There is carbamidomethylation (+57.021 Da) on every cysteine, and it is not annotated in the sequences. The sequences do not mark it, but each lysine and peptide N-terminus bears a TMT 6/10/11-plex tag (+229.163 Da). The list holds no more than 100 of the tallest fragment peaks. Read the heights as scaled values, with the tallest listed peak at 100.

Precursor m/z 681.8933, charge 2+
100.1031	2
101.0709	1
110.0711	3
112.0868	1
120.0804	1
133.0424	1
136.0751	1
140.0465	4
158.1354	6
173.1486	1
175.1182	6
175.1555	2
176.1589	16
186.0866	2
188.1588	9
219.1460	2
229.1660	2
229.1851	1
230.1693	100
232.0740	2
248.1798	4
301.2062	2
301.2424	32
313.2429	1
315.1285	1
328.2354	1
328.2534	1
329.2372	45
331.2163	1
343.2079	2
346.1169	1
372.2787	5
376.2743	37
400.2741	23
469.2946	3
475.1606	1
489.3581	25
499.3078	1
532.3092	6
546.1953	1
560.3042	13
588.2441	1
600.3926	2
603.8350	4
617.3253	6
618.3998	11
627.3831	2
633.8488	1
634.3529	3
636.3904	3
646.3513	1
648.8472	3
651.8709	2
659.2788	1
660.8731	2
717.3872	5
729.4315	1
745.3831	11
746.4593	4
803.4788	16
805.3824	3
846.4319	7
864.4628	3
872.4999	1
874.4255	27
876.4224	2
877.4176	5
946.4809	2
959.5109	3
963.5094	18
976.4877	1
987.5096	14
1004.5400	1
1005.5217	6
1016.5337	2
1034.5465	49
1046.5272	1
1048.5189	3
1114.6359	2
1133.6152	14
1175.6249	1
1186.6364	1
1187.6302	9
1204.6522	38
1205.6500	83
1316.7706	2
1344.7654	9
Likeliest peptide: VACGQELK
ID confidence: secure
Molecular formula: C53[13C]8H105N13[15N]2O17S
Calculated monoisotopic mass: 1361.7743 Da
Error: -1.6 ppm
Intensity explained: 63%
From protein: FACT complex subunit SSRP1 (NEMVEDRAFT_v1g110962, A7SAG6)
Protein positions: 49-56
Organism: Nematostella vectensis
Order not shown by the fragments: none
Identified fragments: 376.2743 is y1 | 489.3581 is y2 | 618.3998 is y3 | 746.4593 is y4 | 803.4788 is y5 | 963.5094 is y6 | 1034.5465 is y7 | 329.2372 is b1 | 400.2741 is b2 | 560.3042 is b3 | 617.3253 is b4 | 745.3831 is b5 | 874.4255 is b6 | 987.5096 is b7 | 600.3926 is y3-H2O | 729.4315 is y4-NH3 | 946.4809 is y6-NH3 | 1016.5337 is y7-H2O | 301.2424 is a1 | 372.2787 is a2 | 532.3092 is a3 | 717.3872 is a5 | 846.4319 is a6 | 959.5109 is a7 | 186.0866 is int GQ | 232.0740 is int AC | 315.1285 is int GQE | 346.1169 is int CGQ | 475.1606 is int CGQE | 101.0709 is Q immonium | 133.0424 is C(cam) immonium | 230.1693 is whole tag

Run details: The sample derives from Nematostella vectensis. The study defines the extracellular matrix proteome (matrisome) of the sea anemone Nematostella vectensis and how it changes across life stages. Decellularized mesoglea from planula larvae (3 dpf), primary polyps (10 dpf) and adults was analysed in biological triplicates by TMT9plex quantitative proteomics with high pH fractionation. Sample details: material: decellularized mesoglea (extracellular matrix). Proteins were cut into peptides with trypsin. Instrument: Q Exactive.